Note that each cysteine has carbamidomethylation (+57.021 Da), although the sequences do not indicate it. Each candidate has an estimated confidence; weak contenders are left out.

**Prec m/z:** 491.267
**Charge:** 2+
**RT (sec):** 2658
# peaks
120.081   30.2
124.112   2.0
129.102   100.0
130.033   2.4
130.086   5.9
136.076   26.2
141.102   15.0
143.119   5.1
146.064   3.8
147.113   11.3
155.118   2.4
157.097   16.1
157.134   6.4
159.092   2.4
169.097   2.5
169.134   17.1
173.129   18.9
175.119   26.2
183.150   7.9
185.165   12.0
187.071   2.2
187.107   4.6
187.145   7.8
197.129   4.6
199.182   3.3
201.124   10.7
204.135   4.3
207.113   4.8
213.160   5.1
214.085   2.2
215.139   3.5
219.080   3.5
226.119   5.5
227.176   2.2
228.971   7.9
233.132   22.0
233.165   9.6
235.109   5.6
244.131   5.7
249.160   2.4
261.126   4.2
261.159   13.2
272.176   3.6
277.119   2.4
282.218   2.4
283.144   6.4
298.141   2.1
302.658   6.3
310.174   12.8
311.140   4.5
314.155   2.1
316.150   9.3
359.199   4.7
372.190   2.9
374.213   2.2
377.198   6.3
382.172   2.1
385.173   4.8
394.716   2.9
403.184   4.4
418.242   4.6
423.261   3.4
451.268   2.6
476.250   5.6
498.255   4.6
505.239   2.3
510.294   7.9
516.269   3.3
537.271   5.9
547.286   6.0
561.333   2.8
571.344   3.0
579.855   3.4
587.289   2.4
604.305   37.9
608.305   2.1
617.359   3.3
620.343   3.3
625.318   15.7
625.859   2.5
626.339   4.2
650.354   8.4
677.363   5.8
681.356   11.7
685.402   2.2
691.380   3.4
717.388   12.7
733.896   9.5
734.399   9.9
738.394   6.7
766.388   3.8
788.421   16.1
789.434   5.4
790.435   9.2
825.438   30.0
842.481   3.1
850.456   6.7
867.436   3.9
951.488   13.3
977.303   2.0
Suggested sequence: GVSLDSLYK 99%
Monoisotopic mass: 980.5179 Da; Intensity explained: 32%; Bond coverage: 7 of 8; Cleavage: one end was not made by the enzyme; Residues whose order the peaks leave open: G1-V2
Matched peaks: y1 147.113, y2 310.174, y3 423.261, y4 510.294, y5 625.318, y6 738.394, y7 825.438, b2 157.097, b3 244.131, y1-NH3 130.086, b3-H2O 226.119, a2 129.102, internal-SLD-H2O 298.141, internal-SLD 316.150, internal-SLDS 403.184, immonium Y 136.076

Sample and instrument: Conditions of this sample: organism: Metallosphaera javensis; material: whole cells; treatment: none (host monoculture). Peptides were produced with trypsin as the protease. Acquisition: HCD on Orbitrap Exploris 480.